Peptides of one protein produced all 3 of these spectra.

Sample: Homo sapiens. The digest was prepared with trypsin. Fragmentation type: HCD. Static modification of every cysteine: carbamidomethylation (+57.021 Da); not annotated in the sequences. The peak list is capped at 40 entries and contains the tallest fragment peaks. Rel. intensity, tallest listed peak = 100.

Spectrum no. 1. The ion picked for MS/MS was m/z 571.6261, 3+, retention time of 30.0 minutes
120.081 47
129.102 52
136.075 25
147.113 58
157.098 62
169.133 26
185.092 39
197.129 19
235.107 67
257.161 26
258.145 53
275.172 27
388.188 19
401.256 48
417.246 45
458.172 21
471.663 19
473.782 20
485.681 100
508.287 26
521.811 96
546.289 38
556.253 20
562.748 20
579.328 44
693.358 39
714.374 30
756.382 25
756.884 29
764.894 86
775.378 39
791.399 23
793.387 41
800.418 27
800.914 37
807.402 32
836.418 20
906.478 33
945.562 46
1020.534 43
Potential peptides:
1. [Acetyl]-AATSRYTLNFEAAQK (very high, 99%)
Fragment assignments:
120.081 47 imm(F)
129.102 52 y1-H2O
136.075 25 imm(Y)
147.113 58 y1
157.098 62 a2
169.133 26 none
185.092 39 b2
197.129 19 none
235.107 67 none
257.161 26 y2-H2O
258.145 53 a3
275.172 27 y2
388.188 19 b7-H2O 2+
401.256 48 none
417.246 45 y4
458.172 21 none
471.663 19 none
473.782 20 none
485.681 100 none
508.287 26 none
521.811 96 none
546.289 38 y5
556.253 20 none
562.748 20 none
579.328 44 none
693.358 39 y6
714.374 30 y12 2+
756.382 25 y13-NH3 2+
756.884 29 y13-NH3 2+ 13C
764.894 86 y13 2+
775.378 39 b7-H2O
791.399 23 y14-H2O 2+
793.387 41 b7
800.418 27 y14 2+
800.914 37 y14 2+ 13C
807.402 32 y7
836.418 20 none
906.478 33 b8
945.562 46 none
1020.534 43 none

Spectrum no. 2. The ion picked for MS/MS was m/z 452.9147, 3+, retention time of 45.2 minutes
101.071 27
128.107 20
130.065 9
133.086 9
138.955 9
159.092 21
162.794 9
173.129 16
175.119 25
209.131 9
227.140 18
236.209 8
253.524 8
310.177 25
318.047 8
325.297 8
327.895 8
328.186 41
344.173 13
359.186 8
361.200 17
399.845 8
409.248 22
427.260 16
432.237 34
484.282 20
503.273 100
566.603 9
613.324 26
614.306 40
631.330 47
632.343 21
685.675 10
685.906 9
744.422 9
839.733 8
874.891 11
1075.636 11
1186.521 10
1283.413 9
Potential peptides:
1. [Acetyl]-LATVGELQAAWR (very high, 99%)
Fragment assignments:
101.071 27 imm(Q)
128.107 20 a1
130.065 9 none
133.086 9 none
138.955 9 none
159.092 21 imm(W)
162.794 9 none
173.129 16 none
175.119 25 y1
209.131 9 b2-H2O
227.140 18 b2
236.209 8 none
253.524 8 none
310.177 25 b3-H2O
318.047 8 none
325.297 8 none
327.895 8 none
328.186 41 b3
344.173 13 y2-NH3
359.186 8 none
361.200 17 y2
399.845 8 none
409.248 22 b4-H2O
427.260 16 b4
432.237 34 y3
484.282 20 b5
503.273 100 y4
566.603 9 none
613.324 26 b6
614.306 40 y5-NH3
631.330 47 y5
632.343 21 none
685.675 10 none
685.906 9 none
744.422 9 y6
839.733 8 none
874.891 11 none
1075.636 11 none
1186.521 10 none
1283.413 9 none

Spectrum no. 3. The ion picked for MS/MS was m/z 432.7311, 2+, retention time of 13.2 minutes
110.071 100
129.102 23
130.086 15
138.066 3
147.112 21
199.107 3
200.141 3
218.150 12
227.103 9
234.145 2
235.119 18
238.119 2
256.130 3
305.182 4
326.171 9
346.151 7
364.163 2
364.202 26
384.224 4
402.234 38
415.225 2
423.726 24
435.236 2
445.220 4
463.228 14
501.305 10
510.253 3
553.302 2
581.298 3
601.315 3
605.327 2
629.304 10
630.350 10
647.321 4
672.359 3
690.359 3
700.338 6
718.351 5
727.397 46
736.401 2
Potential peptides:
1. HPEVPSAK (very high, 99%)
Fragment assignments:
110.071 100 imm(H)
129.102 23 y1-H2O
130.086 15 y1-NH3
138.066 3 none
147.112 21 y1
199.107 3 int PE-CO
200.141 3 y2-H2O
218.150 12 y2
227.103 9 int PE
234.145 2 none
235.119 18 b2
238.119 2 int PSA-H2O
256.130 3 int PSA
305.182 4 y3
326.171 9 int PEV
346.151 7 b3-H2O
364.163 2 b3
364.202 26 y7 2+
384.224 4 y4-H2O
402.234 38 y4
415.225 2 none
423.726 24 prec-H2O 2+
435.236 2 a4
445.220 4 b4-H2O
463.228 14 b4
501.305 10 y5
510.253 3 int PEVPS
553.302 2 none
581.298 3 none
601.315 3 none
605.327 2 none
629.304 10 b6-H2O
630.350 10 y6
647.321 4 b6
672.359 3 none
690.359 3 a7
700.338 6 b7-H2O
718.351 5 b7
727.397 46 y7
736.401 2 none

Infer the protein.
Versican core protein (VCAN, P13611).